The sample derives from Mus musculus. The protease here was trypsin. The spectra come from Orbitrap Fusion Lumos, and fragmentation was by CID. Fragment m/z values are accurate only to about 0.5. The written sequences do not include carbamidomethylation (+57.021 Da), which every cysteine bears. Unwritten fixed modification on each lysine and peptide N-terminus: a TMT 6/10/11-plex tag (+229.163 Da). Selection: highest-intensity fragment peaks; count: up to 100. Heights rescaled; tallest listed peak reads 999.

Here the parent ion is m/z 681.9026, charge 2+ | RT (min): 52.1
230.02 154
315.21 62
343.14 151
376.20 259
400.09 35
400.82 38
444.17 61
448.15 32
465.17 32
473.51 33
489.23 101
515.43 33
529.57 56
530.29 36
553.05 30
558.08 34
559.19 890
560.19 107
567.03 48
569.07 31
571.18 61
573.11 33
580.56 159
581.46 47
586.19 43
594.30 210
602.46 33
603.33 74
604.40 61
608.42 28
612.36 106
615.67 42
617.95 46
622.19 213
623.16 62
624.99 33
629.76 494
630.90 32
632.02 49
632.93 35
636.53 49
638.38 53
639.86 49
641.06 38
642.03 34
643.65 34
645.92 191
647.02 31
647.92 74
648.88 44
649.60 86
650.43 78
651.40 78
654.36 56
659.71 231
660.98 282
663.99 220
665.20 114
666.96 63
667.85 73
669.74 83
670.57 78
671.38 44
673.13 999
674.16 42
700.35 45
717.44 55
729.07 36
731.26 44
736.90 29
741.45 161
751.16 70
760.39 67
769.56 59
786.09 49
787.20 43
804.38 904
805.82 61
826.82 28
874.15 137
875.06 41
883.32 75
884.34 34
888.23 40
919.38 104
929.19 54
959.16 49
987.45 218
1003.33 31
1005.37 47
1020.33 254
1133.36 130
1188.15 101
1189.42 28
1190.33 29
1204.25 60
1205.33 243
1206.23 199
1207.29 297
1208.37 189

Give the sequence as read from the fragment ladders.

The 2+ precursor at m/z 681.9026 corresponds to a neutral mass of 1361.791 Da.

y ions, from the C-terminus, starting at water plus a proton (19.018):
y1 376.20: +357.18 = K(+229.16)
y2 489.23: +113.03 = L/I
y3 603.33: +114.10 = N
y5 804.38: +201.05 = a gap that may be N + S (this step gives no order)
y6 919.38: +115.00 = D
y7 1020.33: +100.95 = T
From the last y ion to the intact peptide (MH+): 342.47 = L/I with the terminal +229.16

b ions read from the N-terminal end; the starting point is a proton (1.007):
b1 343.14: +342.13 = L/I with the terminal +229.16
b2 444.17: +101.03 = T
b3 559.19: +115.02 = D
b5 760.39: +201.20 = a gap that may be N + S (this step gives no order)
b7 987.45: +227.06 = a gap that may be A + R, or L/I + N, or Q + V (this step gives no order)
What is left from the last b ion to MH+ less water: 357.34 = K(+229.16)

These steps get as far as LTD<gap 201.20>NLK, leaving the gaps open. Each L may be isoleucine.

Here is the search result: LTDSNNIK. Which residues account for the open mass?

- SN: calculated 201.075, observed 201.20
The whole peptide comes to 1361.792 Da, against 1361.791 measured.

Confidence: 99%
What each peak is: 376.20 (y1 +K) | 489.23 (y2 +I) | 603.33 (y3 +N) | 804.38 (y5 +SN) | 919.38 (y6 +D) | 1020.33 (y7 +T) | 343.14 (b1 +L) | 444.17 (b2 +T) | 559.19 (b3 +D) | 760.39 (b5 +SN) | 987.45 (b7 +NI) | 700.35 (y4-NH3) | 315.21 (a1) | 673.13 (prec-H2O++) | 560.19 (b3 iso1)